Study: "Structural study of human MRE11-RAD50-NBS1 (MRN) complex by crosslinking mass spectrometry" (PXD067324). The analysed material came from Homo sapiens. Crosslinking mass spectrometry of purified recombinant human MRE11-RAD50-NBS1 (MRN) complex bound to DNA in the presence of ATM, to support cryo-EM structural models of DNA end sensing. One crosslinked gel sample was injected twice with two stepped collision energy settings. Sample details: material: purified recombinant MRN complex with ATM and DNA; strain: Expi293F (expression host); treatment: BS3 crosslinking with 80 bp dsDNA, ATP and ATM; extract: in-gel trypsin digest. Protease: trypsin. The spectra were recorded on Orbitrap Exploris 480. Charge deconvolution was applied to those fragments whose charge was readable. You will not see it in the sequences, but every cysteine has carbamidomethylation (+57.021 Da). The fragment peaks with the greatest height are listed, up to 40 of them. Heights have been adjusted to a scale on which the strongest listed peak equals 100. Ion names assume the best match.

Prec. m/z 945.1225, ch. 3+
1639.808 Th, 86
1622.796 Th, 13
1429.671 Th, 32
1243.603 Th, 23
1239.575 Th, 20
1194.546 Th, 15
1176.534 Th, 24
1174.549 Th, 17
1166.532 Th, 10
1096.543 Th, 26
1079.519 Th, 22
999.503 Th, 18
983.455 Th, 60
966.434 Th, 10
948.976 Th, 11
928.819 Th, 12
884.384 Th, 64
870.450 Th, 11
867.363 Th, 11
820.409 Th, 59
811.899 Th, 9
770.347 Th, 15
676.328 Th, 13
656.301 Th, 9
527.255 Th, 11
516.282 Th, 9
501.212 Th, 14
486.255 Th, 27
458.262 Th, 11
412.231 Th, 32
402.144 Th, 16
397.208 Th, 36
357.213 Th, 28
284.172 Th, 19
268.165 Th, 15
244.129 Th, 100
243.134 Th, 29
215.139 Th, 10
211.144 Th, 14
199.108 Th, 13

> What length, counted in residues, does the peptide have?
It has 26 residues.

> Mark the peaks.
284.172: y2 +HK; 412.231: y4 +GA; 527.255: y5 +D; 656.301: y6 +E; 770.347: y7 +N; 884.384: y8 +N; 983.455: y9 +V; 1096.543: y10 +L; 1243.603: y11 +F; 1429.671: y13 +GE; 1639.808: y15 +PI; 820.409: y15²⁺; 948.976: y18²⁺ +GTV; 999.503: y19²⁺ +T; 1079.519: y20²⁺ +C; 1174.549: y21²⁺ +W(kyn); 244.129: b3 +SGV; 357.213: b4 +L; 486.255: b5 +E; 676.328: b6 +W(kyn); 1194.546: b11; 867.363: y8-NH3; 966.434: y9-NH3; 811.899: y15-NH3²⁺; 1176.534: b11-H2O; 458.262: a5; 211.144: internal-PI; 215.139: internal-LE-CO; 243.134: internal-LE; 268.165: internal-PIG; 397.208: internal-PIGE

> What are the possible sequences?
SGVLEW(kyn)CTGTVPIGEFLVNNEDGAHK
Certainty: high

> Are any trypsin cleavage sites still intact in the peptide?
No missed sites.

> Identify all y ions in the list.
y2, y4, y5, y6, y7, y8, y9, y10, y11, y13, y15, y18, y19, y20 and y21.

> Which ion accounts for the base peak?
The ion b3 gives the peak at m/z 244.129; it corresponds to the first 3 residues (SGV), charge 1+.

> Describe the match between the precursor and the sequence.
Theoretical m/z 945.1202; mass error +2.4 ppm.